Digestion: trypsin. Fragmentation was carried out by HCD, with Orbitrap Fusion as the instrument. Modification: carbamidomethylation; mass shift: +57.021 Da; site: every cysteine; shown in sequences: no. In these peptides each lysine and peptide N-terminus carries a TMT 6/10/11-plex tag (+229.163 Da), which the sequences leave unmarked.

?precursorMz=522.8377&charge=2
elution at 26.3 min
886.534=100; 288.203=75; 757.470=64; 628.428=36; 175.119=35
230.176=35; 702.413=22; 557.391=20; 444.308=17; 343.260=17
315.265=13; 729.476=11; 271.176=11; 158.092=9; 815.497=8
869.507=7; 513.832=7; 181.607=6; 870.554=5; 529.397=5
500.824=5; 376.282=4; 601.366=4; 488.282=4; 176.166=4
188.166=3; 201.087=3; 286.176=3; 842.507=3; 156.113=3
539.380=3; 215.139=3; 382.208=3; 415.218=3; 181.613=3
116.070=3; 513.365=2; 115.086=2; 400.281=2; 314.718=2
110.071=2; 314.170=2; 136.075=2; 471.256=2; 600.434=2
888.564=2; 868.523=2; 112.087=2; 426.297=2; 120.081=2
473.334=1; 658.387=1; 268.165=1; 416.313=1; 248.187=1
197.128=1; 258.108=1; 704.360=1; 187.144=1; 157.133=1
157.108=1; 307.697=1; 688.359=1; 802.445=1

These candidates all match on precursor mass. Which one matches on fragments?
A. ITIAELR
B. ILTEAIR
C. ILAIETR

Candidate A, ITIAELR. b and y ions matched to peaks: 11 for A, 8 for B and 4 for C.

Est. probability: 0.99
Fragment matches: imm R-NH3 = 112.09 | y_1-H2O = 157.11 | y_1-NH3 = 158.09 | y_1 = 175.12 | internal TI-CO = 187.14 | internal TI-H2O = 197.13 | internal AE = 201.09 | internal TI = 215.14 | internal TIA-H2O = 268.17 | y_2-NH3 = 271.18 | internal TIA = 286.18 | y_2 = 288.20 | internal IAE = 314.17 | a_1 = 315.27 | b_1 = 343.26 | internal TIAE = 415.22 | a_2 = 416.31 | b_2-H2O = 426.30 | b_2 = 444.31 | y_4-NH3 = 471.26 | y_4 = 488.28 | parent-H2O^2 = 513.83 | a_3 = 529.40 | b_3-H2O = 539.38 | b_3 = 557.39 | a_4 = 600.43 | y_5 = 601.37 | b_4 = 628.43 | y_6 = 702.41 | a_5 = 729.48 | b_5 = 757.47 | b_6 = 870.55